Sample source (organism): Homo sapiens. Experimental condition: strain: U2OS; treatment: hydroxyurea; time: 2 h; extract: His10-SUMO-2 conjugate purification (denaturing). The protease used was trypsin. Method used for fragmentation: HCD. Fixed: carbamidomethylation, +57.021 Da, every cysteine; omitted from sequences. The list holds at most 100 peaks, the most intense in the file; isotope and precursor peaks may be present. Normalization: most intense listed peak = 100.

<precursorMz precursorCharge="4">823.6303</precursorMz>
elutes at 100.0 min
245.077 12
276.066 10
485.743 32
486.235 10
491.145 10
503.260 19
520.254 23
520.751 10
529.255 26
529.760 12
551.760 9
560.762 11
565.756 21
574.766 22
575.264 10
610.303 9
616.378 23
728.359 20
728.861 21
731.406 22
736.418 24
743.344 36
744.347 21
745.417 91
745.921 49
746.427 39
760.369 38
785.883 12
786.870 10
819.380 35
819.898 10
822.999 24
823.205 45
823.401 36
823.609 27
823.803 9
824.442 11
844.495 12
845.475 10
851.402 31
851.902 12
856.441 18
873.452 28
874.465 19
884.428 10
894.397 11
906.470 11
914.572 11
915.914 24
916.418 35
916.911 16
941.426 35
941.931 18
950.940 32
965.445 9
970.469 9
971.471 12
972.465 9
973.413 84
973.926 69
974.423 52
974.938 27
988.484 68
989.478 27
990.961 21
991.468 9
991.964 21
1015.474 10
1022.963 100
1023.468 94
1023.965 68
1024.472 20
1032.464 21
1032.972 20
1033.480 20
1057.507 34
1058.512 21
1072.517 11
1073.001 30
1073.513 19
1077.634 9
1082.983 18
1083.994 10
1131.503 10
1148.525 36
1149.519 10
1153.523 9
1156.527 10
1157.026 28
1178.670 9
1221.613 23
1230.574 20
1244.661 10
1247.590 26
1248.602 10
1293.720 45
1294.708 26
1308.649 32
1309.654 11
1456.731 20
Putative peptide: QFNRDVLDCVVDEMDFSTM[Oxidation]ELDEALRK, 99%
Mods: oxidation on M19
Molecular formula: C138H219N37O50S3
Protein: IQ motif and SEC7 domain-containing protein 1 (IQSEC1, Q6DN90)
Precursor neutral mass: 3290.492 Da
Annotated peaks:
1022.963  y17^2
1023.468  y17^2 M+1
973.413  y16^2
1023.965  y17^2 M+2
988.484  b8
760.369  b6
1148.525  b9
743.344  b6-NH3
819.380  precursor-NH3^4
941.426  y16-CH4SO^2
916.418  y15^2 M+1
485.743  b8-H2O^2
1308.649  y11
851.402  y14^2
873.452  b7
529.255  b4-NH3
1247.590  b10
915.914  y15^2
616.378  y5
1221.613  y10
731.406  y6
574.766  b9^2
991.964  y17-CH4SO^2 M+2
565.756  b9-H2O^2
990.961  y17-CH4SO^2
728.861  y12^2 M+1
744.347  b6-NH3 M+1
1024.472  y17^2 M+3
728.359  y12^2
1230.574  b10-NH3
856.441  b7-NH3
941.931  y16-CH4SO^2 M+1
916.911  y15^2 M+2
785.883  y13^2
971.471  b8-NH3
851.902  y14^2 M+1
245.077  internal DE
844.495  y7
1309.654  y11 M+1
1072.517  y18^2
1149.519  b9 M+1
1248.602  b10 M+1
786.870  b13-H2O^2
491.145  internal DEMD
1131.503  b9-NH3
575.264  b9^2 M+1
486.235  b8-NH3^2
276.066  internal DC
991.468  y17-CH4SO^2 M+1
970.469  b8-H2O